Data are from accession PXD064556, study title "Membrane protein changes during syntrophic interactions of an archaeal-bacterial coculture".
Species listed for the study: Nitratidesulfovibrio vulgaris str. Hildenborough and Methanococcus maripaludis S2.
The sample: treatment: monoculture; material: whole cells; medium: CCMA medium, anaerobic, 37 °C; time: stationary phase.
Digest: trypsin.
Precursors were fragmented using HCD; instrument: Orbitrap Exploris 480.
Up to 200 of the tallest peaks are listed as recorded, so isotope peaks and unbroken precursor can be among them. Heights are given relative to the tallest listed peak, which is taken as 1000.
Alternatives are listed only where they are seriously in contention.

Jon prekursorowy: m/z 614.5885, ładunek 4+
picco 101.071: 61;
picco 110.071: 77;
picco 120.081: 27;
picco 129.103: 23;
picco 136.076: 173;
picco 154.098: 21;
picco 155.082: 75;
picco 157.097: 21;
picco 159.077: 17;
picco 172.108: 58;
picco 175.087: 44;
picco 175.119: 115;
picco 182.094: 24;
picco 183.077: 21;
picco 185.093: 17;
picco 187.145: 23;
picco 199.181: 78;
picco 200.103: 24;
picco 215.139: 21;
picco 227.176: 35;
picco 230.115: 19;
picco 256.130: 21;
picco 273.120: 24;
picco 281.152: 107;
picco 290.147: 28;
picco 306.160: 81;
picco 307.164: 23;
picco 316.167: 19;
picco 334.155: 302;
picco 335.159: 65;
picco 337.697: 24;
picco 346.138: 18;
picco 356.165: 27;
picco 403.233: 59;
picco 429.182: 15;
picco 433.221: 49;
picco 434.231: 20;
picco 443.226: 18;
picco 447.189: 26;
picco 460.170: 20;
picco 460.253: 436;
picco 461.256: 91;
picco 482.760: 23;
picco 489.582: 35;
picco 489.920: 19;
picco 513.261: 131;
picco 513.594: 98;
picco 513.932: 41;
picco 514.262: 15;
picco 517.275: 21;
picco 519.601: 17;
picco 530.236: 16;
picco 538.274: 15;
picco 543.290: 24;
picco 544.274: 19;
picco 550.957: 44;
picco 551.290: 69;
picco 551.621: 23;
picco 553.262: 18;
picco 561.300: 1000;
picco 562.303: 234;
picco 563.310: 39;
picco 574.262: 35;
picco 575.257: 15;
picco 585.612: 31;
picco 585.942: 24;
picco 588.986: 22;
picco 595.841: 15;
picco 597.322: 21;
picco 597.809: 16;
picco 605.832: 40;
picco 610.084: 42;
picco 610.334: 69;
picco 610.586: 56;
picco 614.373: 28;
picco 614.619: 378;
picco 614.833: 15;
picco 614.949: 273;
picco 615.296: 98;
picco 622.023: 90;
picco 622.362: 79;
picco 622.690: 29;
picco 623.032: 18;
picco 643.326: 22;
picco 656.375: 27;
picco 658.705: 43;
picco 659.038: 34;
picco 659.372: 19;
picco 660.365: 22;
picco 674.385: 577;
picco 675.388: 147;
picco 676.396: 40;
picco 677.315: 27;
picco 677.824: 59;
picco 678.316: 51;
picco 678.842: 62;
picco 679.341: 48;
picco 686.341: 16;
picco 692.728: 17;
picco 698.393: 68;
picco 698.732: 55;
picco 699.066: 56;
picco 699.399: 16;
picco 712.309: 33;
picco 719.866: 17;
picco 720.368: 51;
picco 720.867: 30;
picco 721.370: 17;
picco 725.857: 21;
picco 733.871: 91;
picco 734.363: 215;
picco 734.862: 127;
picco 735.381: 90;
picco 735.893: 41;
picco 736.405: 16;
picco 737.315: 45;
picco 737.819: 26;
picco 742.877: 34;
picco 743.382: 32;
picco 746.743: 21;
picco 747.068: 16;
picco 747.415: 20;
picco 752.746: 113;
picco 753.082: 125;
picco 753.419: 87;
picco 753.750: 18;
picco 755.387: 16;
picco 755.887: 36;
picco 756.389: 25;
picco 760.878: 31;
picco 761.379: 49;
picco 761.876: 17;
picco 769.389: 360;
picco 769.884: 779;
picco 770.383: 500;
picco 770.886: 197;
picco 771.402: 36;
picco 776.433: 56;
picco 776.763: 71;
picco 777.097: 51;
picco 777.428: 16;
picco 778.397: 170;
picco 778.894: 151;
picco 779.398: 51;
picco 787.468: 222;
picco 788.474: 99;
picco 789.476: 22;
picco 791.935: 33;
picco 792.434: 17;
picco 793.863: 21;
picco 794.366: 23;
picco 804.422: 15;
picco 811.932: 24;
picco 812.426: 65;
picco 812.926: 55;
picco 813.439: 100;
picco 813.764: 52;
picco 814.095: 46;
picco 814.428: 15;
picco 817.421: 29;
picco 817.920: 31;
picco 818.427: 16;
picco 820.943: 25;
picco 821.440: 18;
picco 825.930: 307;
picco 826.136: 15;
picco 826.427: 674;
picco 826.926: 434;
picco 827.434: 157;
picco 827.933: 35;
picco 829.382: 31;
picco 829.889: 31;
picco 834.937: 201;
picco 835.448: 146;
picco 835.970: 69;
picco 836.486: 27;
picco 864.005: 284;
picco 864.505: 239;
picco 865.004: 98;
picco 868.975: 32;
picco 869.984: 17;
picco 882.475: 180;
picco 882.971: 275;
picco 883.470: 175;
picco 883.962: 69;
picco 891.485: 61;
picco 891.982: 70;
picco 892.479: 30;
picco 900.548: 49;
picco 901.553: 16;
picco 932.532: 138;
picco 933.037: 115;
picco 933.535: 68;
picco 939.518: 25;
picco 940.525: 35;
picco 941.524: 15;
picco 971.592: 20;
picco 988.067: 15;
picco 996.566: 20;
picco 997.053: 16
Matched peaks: 175.119 -> y1 +R, 290.147 -> y2 +D, 403.233 -> y3 +I, 460.253 -> y4 +G, 561.300 -> y5 +T, 281.152 -> y5²⁺, 674.385 -> y6 +I, 337.697 -> y6²⁺, 787.468 -> y7 +L, 900.548 -> y8 +L, 971.592 -> y9 +A, 864.005 -> y17²⁺, 932.532 -> y18²⁺ +H, 622.023 -> y18³⁺, 996.566 -> y19²⁺ +Q, 698.393 -> y20³⁺ +T, 752.746 -> y21³⁺ +Y, 776.433 -> y22³⁺ +A, 200.103 -> b2 +QA, 686.341 -> b13²⁺, 742.877 -> b14²⁺ +L, 778.397 -> b15²⁺ +A, 834.937 -> b16²⁺ +L, 891.485 -> b17²⁺ +L, 273.120 -> y2-NH3, 443.226 -> y4-NH3, 543.290 -> y5-H2O, 544.274 -> y5-NH3, 656.375 -> y6-H2O, 182.094 -> b2-H2O, 183.077 -> b2-NH3, 346.138 -> b3-NH3, 447.189 -> b4-NH3, 574.262 -> b5-H2O, 712.309 -> b6-NH3, 356.165 -> b6-H2O²⁺, 677.824 -> b13-NH3²⁺, 733.871 -> b14-H2O²⁺, 734.363 -> b14-NH3²⁺, 769.389 -> b15-H2O²⁺, 769.884 -> b15-NH3²⁺, 825.930 -> b16-H2O²⁺, 826.427 -> b16-NH3²⁺, 882.475 -> b17-H2O²⁺, 882.971 -> b17-NH3²⁺, 939.518 -> b18-NH3²⁺, 101.071 -> a1, 172.108 -> a2, 610.084 -> prec-H2O⁴⁺, 610.334 -> prec-NH3⁴⁺, 159.077 -> TG internal, 187.145 -> IT-CO internal, 199.181 -> LL-CO internal, 215.139 -> IT internal, 227.176 -> LL internal, 230.115 -> TQ internal, 530.236 -> YTQH internal, 110.071 -> imm(H), 120.081 -> imm(F), 136.076 -> imm(Y), 461.256 -> y4 13C, 562.303 -> y5 13C, 563.310 -> y5 13C2, 610.586 -> prec-NH3⁴⁺ 13C, 622.362 -> y18³⁺ 13C, 675.388 -> y6 13C, 676.396 -> y6 13C2, 698.732 -> y20³⁺ 13C, 699.066 -> y20³⁺ 13C2, 699.399 -> y20³⁺ 13C3, 734.862 -> b14-NH3²⁺ 13C, 743.382 -> b14²⁺ 13C, 753.082 -> y21³⁺ 13C, 753.419 -> y21³⁺ 13C2, 753.750 -> y21³⁺ 13C3, 770.383 -> b15-NH3²⁺ 13C, 770.886 -> b15-NH3²⁺ 13C2, 776.763 -> y22³⁺ 13C, 777.097 -> y22³⁺ 13C2, 777.428 -> y22³⁺ 13C3, 778.894 -> b15²⁺ 13C, 779.398 -> b15²⁺ 13C2, 788.474 -> y7 13C, 789.476 -> y7 13C2, 826.926 -> b16-NH3²⁺ 13C, 827.434 -> b16-NH3²⁺ 13C2, 827.933 -> b16-NH3²⁺ 13C3, 864.505 -> y17²⁺ 13C, 865.004 -> y17²⁺ 13C2, 883.470 -> b17-NH3²⁺ 13C, 891.982 -> b17²⁺ 13C, 892.479 -> b17²⁺ 13C2, 901.553 -> y8 13C, 933.037 -> y18²⁺ 13C, 933.535 -> y18²⁺ 13C2
Candidate: QAYTQHGGARPFGLALLITGIDR (very strong, 99%)
Mods: none | Calculated monoisotopic mass: 2454.3132 Da | Mass error: +4.8 ppm | Intensity explained: 72% | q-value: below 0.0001 | Protein match: Proteasome subunit alpha (psmA, Q6M0L9) | Taxon: Methanococcus maripaludis | Residues whose order the peaks leave open: G7-G13